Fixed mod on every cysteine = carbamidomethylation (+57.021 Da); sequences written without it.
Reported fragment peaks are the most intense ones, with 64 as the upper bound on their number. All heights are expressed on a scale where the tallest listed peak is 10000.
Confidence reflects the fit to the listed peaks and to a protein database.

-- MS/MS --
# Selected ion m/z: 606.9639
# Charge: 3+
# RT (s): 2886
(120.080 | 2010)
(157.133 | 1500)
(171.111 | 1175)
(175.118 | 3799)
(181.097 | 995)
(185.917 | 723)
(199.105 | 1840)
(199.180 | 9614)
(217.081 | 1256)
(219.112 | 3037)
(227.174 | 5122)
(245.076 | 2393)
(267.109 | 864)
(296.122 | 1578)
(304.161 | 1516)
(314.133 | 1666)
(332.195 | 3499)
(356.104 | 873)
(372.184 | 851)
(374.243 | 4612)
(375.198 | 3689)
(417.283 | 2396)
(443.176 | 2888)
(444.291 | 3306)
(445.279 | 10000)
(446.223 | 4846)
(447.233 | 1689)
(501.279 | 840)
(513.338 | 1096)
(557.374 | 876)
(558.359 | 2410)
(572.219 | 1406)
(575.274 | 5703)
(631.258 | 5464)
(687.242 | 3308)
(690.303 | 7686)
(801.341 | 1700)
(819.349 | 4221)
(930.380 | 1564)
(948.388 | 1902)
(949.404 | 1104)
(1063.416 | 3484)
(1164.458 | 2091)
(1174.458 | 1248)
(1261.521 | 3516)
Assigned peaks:
mz,ion
175.118,y1 +R
304.161,y2 +E
375.198,y3 +A
575.274,y5 +EA
690.303,y6 +D
819.349,y7 +E
948.388,y8 +E
1063.416,y9 +D
1164.458,y10 +T
1261.521,y11 +P
631.258,y11++
227.174,b2 +II
374.243,b3 +F
445.279,b4 +A
558.359,b5 +I
801.341,y7-H2O
930.380,y8-H2O
199.180,a2
417.283,a4
171.111,int(PT-CO)
181.097,int(PT-H2O)
199.105,int(PT)
217.081,int(TD)
219.112,int(FA)
245.076,int(DE)
296.122,int(PTD-H2O)
314.133,int(PTD)
332.195,int(IFA)
443.176,int(PTDE)
572.219,int(PTDEE)
687.242,int(PTDEED)
120.080,F immonium
Candidates:
1. IIFAIPTDEEDEAAER (prob. 0.99)
Mods: none
Elemental formula: C79H123N19O30
Monoisotopic mass: 1817.8683 Da
Error: +0.8 ppm
Share of listed intensity explained: 84%
Bond coverage: 13 of 15
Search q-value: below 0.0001

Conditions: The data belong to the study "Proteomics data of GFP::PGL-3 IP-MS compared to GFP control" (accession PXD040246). The sample was taken from Caenorhabditis elegans. Sample details: material: embryos; treatment: heat stress (26 °C); extract: GFP-Trap immunoprecipitation. Enzyme: trypsin. Run on Orbitrap Exploris 480, fragmented with HCD.